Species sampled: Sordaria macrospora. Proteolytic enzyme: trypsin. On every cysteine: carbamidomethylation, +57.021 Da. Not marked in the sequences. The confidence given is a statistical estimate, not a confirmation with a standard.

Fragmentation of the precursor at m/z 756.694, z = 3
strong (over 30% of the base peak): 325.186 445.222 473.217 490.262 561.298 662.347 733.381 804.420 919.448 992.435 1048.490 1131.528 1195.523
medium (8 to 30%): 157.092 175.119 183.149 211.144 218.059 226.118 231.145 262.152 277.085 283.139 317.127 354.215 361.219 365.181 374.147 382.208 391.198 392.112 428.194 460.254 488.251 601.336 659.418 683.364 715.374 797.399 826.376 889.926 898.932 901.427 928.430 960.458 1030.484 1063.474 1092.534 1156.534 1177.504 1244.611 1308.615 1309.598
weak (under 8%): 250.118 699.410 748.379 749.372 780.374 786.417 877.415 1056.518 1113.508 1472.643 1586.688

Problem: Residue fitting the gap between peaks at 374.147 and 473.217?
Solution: The separation is 99.070, consistent with valine (V) at residue mass 99.068.

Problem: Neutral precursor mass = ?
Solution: The expression (m/z − 1.00728) × 3 evaluates to 2267.060 Da.

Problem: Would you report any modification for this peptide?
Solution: Yes. Modification entry: oxidation on M11.

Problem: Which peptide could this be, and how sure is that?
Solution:
#1 GVGCVPINYLM(ox)EDAATAEVSR (99%)

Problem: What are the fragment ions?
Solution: 733.381 is y7 | 662.347 is y6 | 804.420 is y8 | 1048.490 is y10 | 919.448 is y9 | 561.298 is y5 | 473.217 is b5 | 490.262 is y4 | 1131.528 is y11-CH4SO | 325.186 is PIN internal | 1195.523 is y11 | 445.222 is a5 | 374.147 is b4 | 361.219 is y3 | 488.251 is PINY internal | 1030.484 is y10-H2O | 183.149 is PI-CO internal | 175.119 is y1 | 218.059 is GC internal | 960.458 is b9 | 797.399 is b8 | 211.144 is PI internal | 262.152 is y2 | 1244.611 is y12-CH4SO | 317.127 is VGC internal | 601.336 is PINYL internal | 1177.504 is y11-H2O | 1308.615 is y12 | 391.198 is INY internal | 392.112 is M(ox)ED internal | 277.085 is M(ox)E internal | 715.374 is y7-H2O | 1056.518 is b10-NH3 | 786.417 is y8-H2O | 780.374 is b8-NH3

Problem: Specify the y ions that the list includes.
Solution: y1, y2, y3, y4, y5, y6, y7, y8, y9, y10, y11 and y12.

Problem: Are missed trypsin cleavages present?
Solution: None were missed.